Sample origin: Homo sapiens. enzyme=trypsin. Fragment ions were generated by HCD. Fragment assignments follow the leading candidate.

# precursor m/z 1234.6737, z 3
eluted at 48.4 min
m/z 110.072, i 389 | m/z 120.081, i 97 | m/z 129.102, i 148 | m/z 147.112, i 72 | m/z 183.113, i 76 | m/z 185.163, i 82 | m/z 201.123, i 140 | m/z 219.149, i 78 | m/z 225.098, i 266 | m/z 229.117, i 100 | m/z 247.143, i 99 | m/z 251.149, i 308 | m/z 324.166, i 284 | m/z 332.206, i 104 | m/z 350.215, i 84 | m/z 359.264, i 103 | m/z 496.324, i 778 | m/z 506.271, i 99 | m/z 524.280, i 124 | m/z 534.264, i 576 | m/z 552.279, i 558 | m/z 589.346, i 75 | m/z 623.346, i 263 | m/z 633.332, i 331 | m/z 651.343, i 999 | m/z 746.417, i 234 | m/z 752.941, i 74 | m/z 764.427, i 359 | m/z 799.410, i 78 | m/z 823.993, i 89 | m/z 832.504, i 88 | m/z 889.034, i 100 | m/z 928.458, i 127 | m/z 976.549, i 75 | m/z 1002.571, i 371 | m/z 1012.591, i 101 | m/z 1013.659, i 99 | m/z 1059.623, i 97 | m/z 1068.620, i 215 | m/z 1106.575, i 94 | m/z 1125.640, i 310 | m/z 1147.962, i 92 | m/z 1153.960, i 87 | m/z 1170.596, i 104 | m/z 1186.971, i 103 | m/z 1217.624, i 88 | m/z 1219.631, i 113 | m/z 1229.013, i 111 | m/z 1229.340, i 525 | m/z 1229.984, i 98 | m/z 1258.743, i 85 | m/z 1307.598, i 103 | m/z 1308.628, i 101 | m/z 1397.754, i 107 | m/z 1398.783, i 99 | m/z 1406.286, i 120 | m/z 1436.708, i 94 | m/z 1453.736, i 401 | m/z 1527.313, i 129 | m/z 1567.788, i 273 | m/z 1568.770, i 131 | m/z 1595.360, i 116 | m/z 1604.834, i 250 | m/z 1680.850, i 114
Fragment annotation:
110.072	imm H
120.081	imm F
129.102	y(1)-H2O
147.112	y(1)
201.123	a(2)
219.149	internal VF-CO
225.098	internal SH
229.117	b(2)
247.143	internal VF
251.149	internal HL
324.166	internal VSH
350.215	internal HVI
359.264	y(3)
496.324	y(4)
524.280	a(5)
534.264	b(5)-H2O
552.279	b(5)
623.346	a(6)
633.332	b(6)-H2O
651.343	b(6)
746.417	b(7)-H2O
764.427	b(7)
799.410	y(7)
823.993	b(15)-NH3²⁺
832.504	b(15)²⁺
889.034	b(16)²⁺
928.458	y(8)
1002.571	b(9)-H2O
1059.623	b(20)-NH3²⁺
1170.596	y(10)
1229.013	prec-NH3³⁺
1436.708	y(12)-NH3
1453.736	y(12)
1567.788	y(13)
1595.360	b(29)-NH3²⁺
1680.850	y(14)
Candidate peptides:
  EVVSHVIKQGKIVFVLSSALNPWNKEMGDHLVK (probable)
PTMs: none | Molecular formula: C169H273N45O46S | Monoisotopic mass: 3701.0127 Da | Error: -3.6 ppm | Matched intensity: 70% | Protein: 4-hydroxyphenylpyruvate dioxygenase (HPD, P32754) | Residues: 56-88 | Precursor neutral mass: 3700.999 Da | Stretches of unproven order: E1-V2, V3-H5, K8-V15, S17-A19, P22-W23, N24-K25, M27-D29, L31-V32